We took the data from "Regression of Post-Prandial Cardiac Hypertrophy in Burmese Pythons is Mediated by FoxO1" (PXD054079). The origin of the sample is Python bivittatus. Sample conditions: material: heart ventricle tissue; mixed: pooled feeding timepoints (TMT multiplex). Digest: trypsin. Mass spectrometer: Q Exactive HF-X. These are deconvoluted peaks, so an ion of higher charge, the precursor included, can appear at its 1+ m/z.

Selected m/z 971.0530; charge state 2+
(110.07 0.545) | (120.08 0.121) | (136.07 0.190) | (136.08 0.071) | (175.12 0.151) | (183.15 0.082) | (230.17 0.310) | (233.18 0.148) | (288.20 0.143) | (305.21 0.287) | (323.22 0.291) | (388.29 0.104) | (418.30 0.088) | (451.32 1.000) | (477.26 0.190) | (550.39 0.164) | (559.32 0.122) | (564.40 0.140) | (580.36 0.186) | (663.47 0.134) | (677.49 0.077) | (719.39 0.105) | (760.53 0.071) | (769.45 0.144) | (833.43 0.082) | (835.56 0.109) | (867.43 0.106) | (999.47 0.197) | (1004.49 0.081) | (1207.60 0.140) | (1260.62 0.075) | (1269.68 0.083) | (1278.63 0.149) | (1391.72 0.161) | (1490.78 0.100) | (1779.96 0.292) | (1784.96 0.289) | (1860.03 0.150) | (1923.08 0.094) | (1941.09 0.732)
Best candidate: (tmtpro)-GDIENC(cam)LTALVK(tmtpro) - 99%
Modifications: a TMTpro tag on the N-terminus, carbamidomethylation on C6 and a TMTpro tag on K12; Error: +0.9 ppm; Intensity explained: 44%; Cleavages seen: 8 of 11; Residues whose order the peaks leave open: G1-D2, I3-E4, C6-L7
Peak assignments: 305.21 intact tag, 451.32 y(1), 477.26 b(2), 550.39 y(2), 663.47 y(3), 719.39 b(4), 833.43 b(5), 835.56 y(5), 1207.60 b(8), 1260.62 b(9)-H2O, 1278.63 b(9), 1391.72 b(10), 1490.78 b(11), 1941.09 prec